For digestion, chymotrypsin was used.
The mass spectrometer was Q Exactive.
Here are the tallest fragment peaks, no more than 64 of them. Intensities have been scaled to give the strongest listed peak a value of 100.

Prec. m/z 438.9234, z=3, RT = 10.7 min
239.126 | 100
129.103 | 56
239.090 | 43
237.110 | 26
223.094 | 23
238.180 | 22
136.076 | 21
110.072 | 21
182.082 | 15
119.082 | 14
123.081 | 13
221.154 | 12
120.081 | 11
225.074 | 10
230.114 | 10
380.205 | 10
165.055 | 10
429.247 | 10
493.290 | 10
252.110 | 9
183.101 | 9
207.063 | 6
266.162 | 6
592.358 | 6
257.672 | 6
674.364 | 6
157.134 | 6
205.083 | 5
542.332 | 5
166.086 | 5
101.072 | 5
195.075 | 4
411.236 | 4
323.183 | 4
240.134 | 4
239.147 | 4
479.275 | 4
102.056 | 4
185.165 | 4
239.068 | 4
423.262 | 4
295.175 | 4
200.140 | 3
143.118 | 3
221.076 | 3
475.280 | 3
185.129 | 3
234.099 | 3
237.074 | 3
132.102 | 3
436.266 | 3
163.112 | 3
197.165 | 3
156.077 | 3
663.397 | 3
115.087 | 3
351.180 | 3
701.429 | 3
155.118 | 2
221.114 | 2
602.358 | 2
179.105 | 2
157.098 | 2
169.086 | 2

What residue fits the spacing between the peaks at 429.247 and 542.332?
The gap comes to 113.085. The residue that fits is leucine or isoleucine (L/I), residue mass 113.084.

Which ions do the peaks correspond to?
y1 182.082, y3 423.262, y6 674.364, b2 230.114, b4 429.247, b5 542.332, b4-H2O 411.236, imm. Q 101.072, imm. H 110.072, imm. Y 136.076

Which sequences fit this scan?
TQKAIVGGHKLY
Confidence in the match: 0.99

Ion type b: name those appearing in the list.
b2, b4 and b5.

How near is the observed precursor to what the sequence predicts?
The theoretical m/z is 438.9225, which gives an error of +2.1 ppm.